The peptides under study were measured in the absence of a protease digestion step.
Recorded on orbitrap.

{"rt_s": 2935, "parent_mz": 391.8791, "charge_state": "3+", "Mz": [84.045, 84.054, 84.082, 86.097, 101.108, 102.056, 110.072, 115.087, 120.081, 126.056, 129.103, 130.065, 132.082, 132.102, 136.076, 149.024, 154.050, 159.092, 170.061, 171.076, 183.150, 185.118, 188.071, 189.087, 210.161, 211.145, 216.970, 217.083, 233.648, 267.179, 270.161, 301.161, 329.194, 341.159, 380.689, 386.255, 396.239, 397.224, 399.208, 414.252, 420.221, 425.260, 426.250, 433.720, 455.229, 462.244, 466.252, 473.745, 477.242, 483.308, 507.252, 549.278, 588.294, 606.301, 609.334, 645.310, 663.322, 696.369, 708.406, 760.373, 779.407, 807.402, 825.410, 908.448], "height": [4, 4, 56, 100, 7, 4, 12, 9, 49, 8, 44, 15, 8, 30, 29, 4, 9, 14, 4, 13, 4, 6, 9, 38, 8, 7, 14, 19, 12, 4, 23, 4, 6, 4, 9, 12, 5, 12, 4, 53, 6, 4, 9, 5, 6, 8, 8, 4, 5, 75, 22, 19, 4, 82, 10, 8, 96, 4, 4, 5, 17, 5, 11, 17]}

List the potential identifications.
KVWPGGSRTW
P(correct): 99%
Competing matches: none in contention

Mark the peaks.
  462.244 y3
  549.278 y4
  606.301 y5
  663.322 y6
  760.373 y7
  380.689 y7++
  414.252 b3
  588.294 y5-H2O
  645.310 y6-H2O
  210.161 b2-H2O
  211.145 b2-NH3
  396.239 b3-H2O
  397.224 b3-NH3
  101.108 a1
  386.255 a3
  301.161 internal GSR
  341.159 internal WPG
  84.082 imm(K-NH3)
  159.092 imm(W)

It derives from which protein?
Mth938 domain-containing protein (AAMDC, Q9H7C9), residues 27 to 36.

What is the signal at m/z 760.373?
m/z 760.373 is assigned as y7, that is, the last 7 residues (PGGSRTW), charge 1+.